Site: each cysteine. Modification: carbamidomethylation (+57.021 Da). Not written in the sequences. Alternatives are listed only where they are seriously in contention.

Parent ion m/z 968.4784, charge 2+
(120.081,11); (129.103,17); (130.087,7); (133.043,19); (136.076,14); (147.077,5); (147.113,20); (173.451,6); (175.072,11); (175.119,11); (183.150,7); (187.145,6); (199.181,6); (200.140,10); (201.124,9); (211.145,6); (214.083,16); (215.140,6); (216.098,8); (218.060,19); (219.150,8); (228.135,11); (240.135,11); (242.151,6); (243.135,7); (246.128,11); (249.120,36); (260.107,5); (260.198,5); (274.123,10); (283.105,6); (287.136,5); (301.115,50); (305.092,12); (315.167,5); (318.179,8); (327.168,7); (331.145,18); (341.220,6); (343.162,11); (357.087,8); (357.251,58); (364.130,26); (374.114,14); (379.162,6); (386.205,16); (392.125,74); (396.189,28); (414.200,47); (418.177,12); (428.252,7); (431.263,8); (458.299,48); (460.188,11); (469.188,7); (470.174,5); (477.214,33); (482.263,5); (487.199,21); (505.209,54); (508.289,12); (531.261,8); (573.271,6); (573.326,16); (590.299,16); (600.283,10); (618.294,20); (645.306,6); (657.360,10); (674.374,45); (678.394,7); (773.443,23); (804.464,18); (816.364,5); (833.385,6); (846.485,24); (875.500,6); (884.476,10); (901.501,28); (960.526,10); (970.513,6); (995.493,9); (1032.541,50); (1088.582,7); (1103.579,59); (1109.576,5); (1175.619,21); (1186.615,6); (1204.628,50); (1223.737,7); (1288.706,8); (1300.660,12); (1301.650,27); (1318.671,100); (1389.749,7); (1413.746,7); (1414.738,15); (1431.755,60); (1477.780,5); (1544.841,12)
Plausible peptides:
  SSGCIINTAMQVTDTPLK: 99%
PTMs: only the fixed ones
Formula: C80H138N22O29S2
Theoretical neutral mass: 1934.9441 Da
Share of listed intensity explained: 68%
Bonds covered: 15 of 17
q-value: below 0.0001
Observed mass: 1934.942 Da
Order not shown by the fragments: G3-C4
Peak labels: 147.113 y1 | 260.198 y2 | 357.251 y3 | 458.299 y4 | 573.326 y5 | 674.374 y6 | 773.443 y7 | 901.501 y8 | 1032.541 y9 | 1103.579 y10 | 1204.628 y11 | 1318.671 y12 | 1431.755 y13 | 1544.841 y14 | 175.072 b2 | 392.125 b4 | 505.209 b5 | 618.294 b6 | 833.385 b8 | 129.103 y1-H2O | 130.087 y1-NH3 | 884.476 y8-NH3 | 1186.615 y11-H2O | 1300.660 y12-H2O | 1301.650 y12-NH3 | 1413.746 y13-H2O | 1414.738 y13-NH3 | 214.083 b3-H2O | 374.114 b4-H2O | 487.199 b5-H2O | 600.283 b6-H2O | 816.364 b8-NH3 | 147.077 a2 | 364.130 a4 | 477.214 a5 | 590.299 a6 | 183.150 int. PL-CO | 200.140 int. IN-CO | 201.124 int. VT | 211.145 int. PL | 216.098 int. NT | 218.060 int. GC | 228.135 int. IN | 246.128 int. CI-CO | 260.107 int. MQ | 274.123 int. CI | 287.136 int. NTA | 305.092 int. SGC | 331.145 int. GCI | 341.220 int. IIN | 418.177 int. SGCI | 133.043 imm. C(cam)

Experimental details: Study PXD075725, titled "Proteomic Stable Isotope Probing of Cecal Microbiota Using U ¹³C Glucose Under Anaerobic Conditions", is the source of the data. Sample conditions: organism: mouse cecal microbiota; treatment: 100% U-13C glucose labelling; medium: deoxygenated M9 medium with 0.3 g/L sodium thioglycolate; setting: anaerobic incubation. The digest was prepared with trypsin. How were the spectra acquired? On Orbitrap Fusion Lumos, using HCD.